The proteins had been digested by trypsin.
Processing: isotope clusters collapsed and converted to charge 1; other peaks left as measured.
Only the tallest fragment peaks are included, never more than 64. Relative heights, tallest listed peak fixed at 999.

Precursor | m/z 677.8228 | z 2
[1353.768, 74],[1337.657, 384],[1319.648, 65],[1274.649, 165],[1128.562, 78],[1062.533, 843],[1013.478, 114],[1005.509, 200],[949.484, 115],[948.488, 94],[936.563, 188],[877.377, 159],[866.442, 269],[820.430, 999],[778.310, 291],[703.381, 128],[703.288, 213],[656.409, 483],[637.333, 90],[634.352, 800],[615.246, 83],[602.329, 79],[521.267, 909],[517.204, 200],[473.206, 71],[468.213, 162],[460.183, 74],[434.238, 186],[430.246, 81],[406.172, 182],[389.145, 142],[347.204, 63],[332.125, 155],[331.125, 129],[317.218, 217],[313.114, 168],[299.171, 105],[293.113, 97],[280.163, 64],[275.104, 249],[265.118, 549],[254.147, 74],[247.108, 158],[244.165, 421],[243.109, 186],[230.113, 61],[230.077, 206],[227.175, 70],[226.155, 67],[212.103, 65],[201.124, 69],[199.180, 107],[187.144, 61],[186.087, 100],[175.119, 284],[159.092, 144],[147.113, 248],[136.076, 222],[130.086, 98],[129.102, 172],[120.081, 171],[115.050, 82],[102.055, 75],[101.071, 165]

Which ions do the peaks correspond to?
175.119: y1 +R
347.204: y3 +AT
434.238: y4 +S
521.267: y5 +S
634.352: y6 +L
820.430: y7 +W
948.488: y8 +Q
1005.509: y9 +G
1062.533: y10 +G
293.113: b2 +EY
275.104: b2-18
332.125: b3-18
389.145: b4-18
517.204: b5-18
703.288: b6-18
102.055: a1
265.118: a2
115.050: int GG
186.087: int GQ
201.124: int LS
243.109: int GGQ
406.172: int YGGQ
101.071: Imm-Q
136.076: Imm-Y
159.092: Imm-W

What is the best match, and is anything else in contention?
EYGGQWLSSATR
Match confidence: confident, 99%

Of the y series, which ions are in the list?
y1, y3, y4, y5, y6, y7, y8, y9 and y10.

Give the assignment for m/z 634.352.
m/z 634.352 = y6; the last 6 residues (LSSATR), charge 1+.

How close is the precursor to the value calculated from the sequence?
Calculation gives m/z 677.8229, hence an error of -0.2 ppm.

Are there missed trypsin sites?
No, none.